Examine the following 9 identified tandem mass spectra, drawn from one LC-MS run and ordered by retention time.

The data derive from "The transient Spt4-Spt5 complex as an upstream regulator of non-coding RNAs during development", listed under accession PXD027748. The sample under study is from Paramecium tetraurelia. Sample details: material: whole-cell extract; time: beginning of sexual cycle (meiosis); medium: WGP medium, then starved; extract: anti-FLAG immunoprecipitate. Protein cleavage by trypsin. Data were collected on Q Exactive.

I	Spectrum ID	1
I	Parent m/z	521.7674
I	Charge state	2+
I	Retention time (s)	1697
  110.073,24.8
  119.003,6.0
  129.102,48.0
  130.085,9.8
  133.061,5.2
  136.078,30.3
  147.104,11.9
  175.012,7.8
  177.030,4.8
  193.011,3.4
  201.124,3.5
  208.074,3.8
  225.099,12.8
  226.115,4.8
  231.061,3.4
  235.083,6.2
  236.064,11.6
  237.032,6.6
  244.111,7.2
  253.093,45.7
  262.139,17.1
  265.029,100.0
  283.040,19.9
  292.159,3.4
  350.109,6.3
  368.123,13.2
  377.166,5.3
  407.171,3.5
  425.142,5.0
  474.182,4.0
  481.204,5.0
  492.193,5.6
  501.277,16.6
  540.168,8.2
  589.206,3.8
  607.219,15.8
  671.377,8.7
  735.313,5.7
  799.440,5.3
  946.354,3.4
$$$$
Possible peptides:
- DQQGIPQTR [90%]
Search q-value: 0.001
Residues the ladder does not order: D1-Q2, G4-I5, P6-R9
Identified fragments: 501.277 (y(4)); 671.377 (y(6)); 799.440 (y(7))

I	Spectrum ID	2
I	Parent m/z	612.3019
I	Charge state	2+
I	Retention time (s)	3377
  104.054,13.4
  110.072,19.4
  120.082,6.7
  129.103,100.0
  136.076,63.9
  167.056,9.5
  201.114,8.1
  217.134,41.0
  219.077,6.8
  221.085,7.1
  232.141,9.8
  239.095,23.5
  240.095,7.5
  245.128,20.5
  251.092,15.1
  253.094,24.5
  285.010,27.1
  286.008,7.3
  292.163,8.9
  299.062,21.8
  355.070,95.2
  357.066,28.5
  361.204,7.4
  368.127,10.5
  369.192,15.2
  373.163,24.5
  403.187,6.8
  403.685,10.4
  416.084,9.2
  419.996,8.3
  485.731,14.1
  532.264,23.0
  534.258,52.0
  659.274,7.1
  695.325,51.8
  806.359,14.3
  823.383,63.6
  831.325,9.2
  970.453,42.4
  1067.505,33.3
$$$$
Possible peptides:
- GVPFQYYHGR [99%]
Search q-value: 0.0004
Residues the ladder does not order: G1-V2, Y7-H8, G9-R10
Identified fragments: 232.141 (y(2)); 532.264 (y(4)); 695.325 (y(5)); 823.383 (y(6)); 970.453 (y(7)); 485.731 (y(7)^2); 1067.505 (y(8)); 534.258 (y(8)^2); 806.359 (y(6)-17); 403.685 (y(6)-17^2); 129.103 (a(2)); 217.134 (internal PF-28); 245.128 (internal PF); 110.072 (imm(H)); 120.082 (imm(F)); 136.076 (imm(Y))

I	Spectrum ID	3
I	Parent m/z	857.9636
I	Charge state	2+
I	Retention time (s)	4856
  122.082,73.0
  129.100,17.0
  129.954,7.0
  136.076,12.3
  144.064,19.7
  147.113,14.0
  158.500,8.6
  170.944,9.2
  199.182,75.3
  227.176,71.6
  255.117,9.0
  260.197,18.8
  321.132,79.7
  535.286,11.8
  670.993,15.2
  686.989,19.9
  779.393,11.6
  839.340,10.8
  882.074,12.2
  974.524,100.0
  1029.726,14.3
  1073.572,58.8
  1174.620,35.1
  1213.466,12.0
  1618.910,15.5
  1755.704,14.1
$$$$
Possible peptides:
- LLADQTVTQDEQILK [90%]
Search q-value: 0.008
Residues the ladder does not order: A3-Q5, T8-I13
Identified fragments: 147.113 (y(1)); 260.197 (y(2)); 974.524 (y(8)); 1073.572 (y(9)); 1174.620 (y(10)); 227.176 (b(2)); 199.182 (a(2))

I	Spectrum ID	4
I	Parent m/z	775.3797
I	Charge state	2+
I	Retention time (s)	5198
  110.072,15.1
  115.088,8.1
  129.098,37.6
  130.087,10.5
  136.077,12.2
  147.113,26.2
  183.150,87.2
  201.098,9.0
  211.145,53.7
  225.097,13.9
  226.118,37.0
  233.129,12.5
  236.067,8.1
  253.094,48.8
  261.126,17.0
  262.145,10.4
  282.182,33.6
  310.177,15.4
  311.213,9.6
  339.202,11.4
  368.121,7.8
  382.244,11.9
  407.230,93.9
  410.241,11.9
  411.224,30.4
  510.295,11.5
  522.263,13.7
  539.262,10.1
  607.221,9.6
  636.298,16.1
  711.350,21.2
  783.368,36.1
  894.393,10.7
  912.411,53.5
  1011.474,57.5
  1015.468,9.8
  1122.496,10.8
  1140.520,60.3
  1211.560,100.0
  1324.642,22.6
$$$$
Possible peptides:
- GAPLAEVEFNDPYK [99%]
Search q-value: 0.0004
Residues the ladder does not order: G1-A2
Identified fragments: 147.113 (y(1)); 310.177 (y(2)); 407.230 (y(3)); 522.263 (y(4)); 636.298 (y(5)); 783.368 (y(6)); 912.411 (y(7)); 1011.474 (y(8)); 1140.520 (y(9)); 1211.560 (y(10)); 1324.642 (y(11)); 711.350 (y(12)^2); 226.118 (b(3)); 339.202 (b(4)); 410.241 (b(5)); 130.087 (y(1)-17); 894.393 (y(7)-18); 382.244 (a(5)); 183.150 (internal PL-28); 211.145 (internal PL); 233.129 (internal PY-28); 261.126 (internal PY); 282.182 (internal APL); 411.224 (internal PLAE); 510.295 (internal PLAEV); 136.077 (imm(Y))

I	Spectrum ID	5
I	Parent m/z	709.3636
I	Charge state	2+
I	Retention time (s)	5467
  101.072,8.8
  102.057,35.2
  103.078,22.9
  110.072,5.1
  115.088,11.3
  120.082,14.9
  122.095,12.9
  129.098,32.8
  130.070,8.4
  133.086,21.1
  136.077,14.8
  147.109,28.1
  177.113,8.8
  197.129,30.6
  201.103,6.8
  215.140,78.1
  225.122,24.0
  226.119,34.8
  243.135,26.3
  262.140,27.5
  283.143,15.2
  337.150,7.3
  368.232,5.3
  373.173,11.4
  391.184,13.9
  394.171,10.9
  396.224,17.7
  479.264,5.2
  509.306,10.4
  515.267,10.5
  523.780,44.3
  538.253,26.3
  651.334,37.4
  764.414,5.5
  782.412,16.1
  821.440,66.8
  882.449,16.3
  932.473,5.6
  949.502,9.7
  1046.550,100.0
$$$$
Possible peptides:
- ELEPQGILFEDK [99%]
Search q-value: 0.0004
Residues the ladder does not order: E1-L2, D11-K12
Identified fragments: 262.140 (y(2)); 391.184 (y(3)); 538.253 (y(4)); 651.334 (y(5)); 764.414 (y(6)); 821.440 (y(7)); 949.502 (y(8)); 1046.550 (y(9)); 523.780 (y(9)^2); 243.135 (b(2)); 373.173 (y(3)-18); 932.473 (y(8)-17); 515.267 (y(9)-17^2); 225.122 (b(2)-18); 102.057 (a(1)); 215.140 (a(2)); 226.119 (internal PQ); 283.143 (internal PQG); 396.224 (internal PQGI); 509.306 (internal PQGIL); 101.072 (imm(Q)); 120.082 (imm(F))

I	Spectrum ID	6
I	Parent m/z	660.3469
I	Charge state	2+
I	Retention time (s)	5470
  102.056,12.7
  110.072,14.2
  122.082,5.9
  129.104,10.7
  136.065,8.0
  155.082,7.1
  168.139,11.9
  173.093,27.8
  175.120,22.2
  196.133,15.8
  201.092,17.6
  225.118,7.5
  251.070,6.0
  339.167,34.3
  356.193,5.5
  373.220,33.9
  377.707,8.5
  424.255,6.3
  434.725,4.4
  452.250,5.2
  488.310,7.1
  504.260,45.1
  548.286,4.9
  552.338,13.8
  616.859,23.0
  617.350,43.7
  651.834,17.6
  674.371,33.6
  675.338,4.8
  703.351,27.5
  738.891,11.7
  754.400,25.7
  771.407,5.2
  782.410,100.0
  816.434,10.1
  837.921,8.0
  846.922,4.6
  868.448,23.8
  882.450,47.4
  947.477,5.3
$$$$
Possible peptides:
- (-17.03)-QLNLNHIMPTR [99%]
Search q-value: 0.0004
Residues the ladder does not order: Q1-L2, P9-T10
Identified fragments: 175.120 (y(1)); 373.220 (y(3)); 504.260 (y(4)); 617.350 (y(5)); 754.400 (y(6)); 377.707 (y(6)^2); 868.448 (y(7)); 434.725 (y(7)^2); 548.286 (y(9)^2); 339.167 (b(3)); 452.250 (b(4)); 703.351 (b(6)); 816.434 (b(7)); 947.477 (b(8)); 356.193 (y(3)-17); 424.255 (a(4)); 651.834 (p-17^2); 110.072 (imm(H))

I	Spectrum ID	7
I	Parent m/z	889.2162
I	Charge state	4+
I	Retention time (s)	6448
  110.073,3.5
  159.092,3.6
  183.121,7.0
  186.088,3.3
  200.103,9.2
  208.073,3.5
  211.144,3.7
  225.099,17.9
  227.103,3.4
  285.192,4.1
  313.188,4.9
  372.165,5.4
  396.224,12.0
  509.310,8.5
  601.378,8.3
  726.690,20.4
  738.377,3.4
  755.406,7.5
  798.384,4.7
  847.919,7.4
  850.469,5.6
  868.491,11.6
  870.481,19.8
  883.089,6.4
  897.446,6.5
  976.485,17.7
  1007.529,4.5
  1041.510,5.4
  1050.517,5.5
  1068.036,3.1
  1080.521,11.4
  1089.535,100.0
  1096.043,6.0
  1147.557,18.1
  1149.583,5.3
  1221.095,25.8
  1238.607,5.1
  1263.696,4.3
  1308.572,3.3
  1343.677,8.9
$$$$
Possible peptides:
- AQLATGNVLPIGQIPEGTVVCNLEEHPGDKGALGR [90%]
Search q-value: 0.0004
Residues the ladder does not order: A1-Q2, A4-V8, P10-I11, G12-Q13, P15-E16, G17-T18, C21-E25, P27-D29, K30-R35
Identified fragments: 601.378 (y(6)); 870.481 (y(9)); 1007.529 (y(10)); 798.384 (y(15)^2); 847.919 (y(16)^2); 897.446 (y(17)^2); 976.485 (y(19)^2); 1089.535 (y(21)^2); 726.690 (y(21)^3); 1238.607 (y(24)^2); 1343.677 (y(26)^2); 200.103 (b(2)); 313.188 (b(3)); 755.406 (b(8)); 868.491 (b(9)); 1263.696 (b(13)); 1080.521 (y(21)-18^2); 738.377 (b(8)-17); 850.469 (b(9)-18); 285.192 (a(3)); 186.088 (internal GQ); 211.144 (internal LP); 227.103 (internal PE); 396.224 (internal PIGQ); 509.310 (internal PIGQI); 110.073 (imm(H))

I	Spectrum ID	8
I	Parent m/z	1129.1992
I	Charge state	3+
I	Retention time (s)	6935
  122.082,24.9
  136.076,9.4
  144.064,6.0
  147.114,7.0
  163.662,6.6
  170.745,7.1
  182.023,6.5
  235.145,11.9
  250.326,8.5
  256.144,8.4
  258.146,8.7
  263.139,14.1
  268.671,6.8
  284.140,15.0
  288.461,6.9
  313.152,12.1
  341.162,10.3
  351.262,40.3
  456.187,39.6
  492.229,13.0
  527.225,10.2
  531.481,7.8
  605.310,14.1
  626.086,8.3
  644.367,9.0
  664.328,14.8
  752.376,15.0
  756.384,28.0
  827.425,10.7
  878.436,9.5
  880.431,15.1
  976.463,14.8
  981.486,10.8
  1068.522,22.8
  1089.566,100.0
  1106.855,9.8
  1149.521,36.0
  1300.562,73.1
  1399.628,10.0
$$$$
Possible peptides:
- VYASKDPSQIPWGDAGVNTVCESTGAFLTDEK [90%]
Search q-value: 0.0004
Residues the ladder does not order: V1-Y2, A3-D6, P7-Q9, P11-T19, C21-E22, G25-A26, T29-E31
Identified fragments: 147.114 (y(1)); 492.229 (y(4)); 605.310 (y(5)); 752.376 (y(6)); 880.431 (y(8)); 981.486 (y(9)); 1068.522 (y(10)); 1300.562 (y(12)); 1399.628 (y(13)); 263.139 (b(2)); 664.328 (b(6)); 976.463 (b(9)); 1089.566 (b(10)); 258.146 (y(2)-18); 235.145 (a(2)); 256.144 (internal PW-28); 284.140 (internal PW); 313.152 (internal PSQ); 341.162 (internal PWG); 456.187 (internal PWGD); 527.225 (internal PWGDA); 136.076 (imm(Y))

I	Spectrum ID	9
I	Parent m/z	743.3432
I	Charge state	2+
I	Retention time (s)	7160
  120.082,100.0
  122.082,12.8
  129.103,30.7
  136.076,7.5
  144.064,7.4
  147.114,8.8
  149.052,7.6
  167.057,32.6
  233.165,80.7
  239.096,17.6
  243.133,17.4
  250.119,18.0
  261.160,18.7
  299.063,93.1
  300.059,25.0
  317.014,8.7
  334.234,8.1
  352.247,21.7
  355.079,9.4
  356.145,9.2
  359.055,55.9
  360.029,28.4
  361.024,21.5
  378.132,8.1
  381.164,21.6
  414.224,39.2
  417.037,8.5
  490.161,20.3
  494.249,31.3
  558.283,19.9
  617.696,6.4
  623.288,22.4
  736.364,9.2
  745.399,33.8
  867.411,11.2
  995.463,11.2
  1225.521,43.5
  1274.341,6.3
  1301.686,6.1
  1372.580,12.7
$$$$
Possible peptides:
- IFDDQMIELMCK [99%]
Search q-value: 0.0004
Residues the ladder does not order: none
Identified fragments: 147.114 (y(1)); 250.119 (y(2)); 381.164 (y(3)); 494.249 (y(4)); 623.288 (y(5)); 736.364 (y(6)); 867.411 (y(7)); 995.463 (y(8)); 1225.521 (y(10)); 1372.580 (y(11)); 261.160 (b(2)); 129.103 (y(1)-18); 233.165 (a(2)); 243.133 (internal IE); 490.161 (internal DDQM); 120.082 (imm(F))